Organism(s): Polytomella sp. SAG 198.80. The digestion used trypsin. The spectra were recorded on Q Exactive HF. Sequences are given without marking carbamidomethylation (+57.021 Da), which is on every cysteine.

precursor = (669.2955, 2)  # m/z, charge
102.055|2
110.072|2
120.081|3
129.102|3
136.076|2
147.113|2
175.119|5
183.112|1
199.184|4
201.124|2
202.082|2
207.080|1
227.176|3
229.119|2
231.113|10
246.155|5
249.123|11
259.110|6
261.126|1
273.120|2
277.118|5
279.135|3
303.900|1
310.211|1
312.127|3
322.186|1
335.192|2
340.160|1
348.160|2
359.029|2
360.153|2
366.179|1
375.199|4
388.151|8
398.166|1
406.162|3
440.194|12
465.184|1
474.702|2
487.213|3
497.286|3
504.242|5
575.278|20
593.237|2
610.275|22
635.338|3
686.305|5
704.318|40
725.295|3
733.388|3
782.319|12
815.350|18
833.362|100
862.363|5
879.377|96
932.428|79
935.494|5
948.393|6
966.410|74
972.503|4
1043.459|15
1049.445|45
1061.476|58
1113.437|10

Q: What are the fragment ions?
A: [(175.119, "y1+"), (246.155, "y2+"), (375.199, "y3+"), (504.242, "y4+"), (575.278, "y5+"), (704.318, "y6+"), (833.362, "y7+"), (932.428, "y8+"), (1061.476, "y9+"), (277.118, "b2+"), (406.162, "b3+"), (279.135, "y5-H2O++"), (686.305, "y6-H2O+"), (815.350, "y7-H2O+"), (1043.459, "y9-H2O+"), (259.110, "b2-H2O+"), (388.151, "b3-H2O+"), (487.213, "b4-H2O+"), (102.055, "a1+"), (249.123, "a2+"), (201.124, "int. EV-CO"), (229.119, "int. EV"), (120.081, "imm. F")]

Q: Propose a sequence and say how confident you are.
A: EFEVEEAEEAR
Conf.: near certain, 99%
Lower-ranked matches: none

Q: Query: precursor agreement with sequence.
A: The m/z calculates to 669.2964, so the error is -1.4 ppm.

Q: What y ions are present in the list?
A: y1, y2, y3, y4, y5, y6, y7, y8 and y9.

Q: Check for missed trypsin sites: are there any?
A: None.

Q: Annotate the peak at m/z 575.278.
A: You are looking at y5+ at m/z 575.278, which corresponds to the last 5 residues (AEEAR), charge 1+.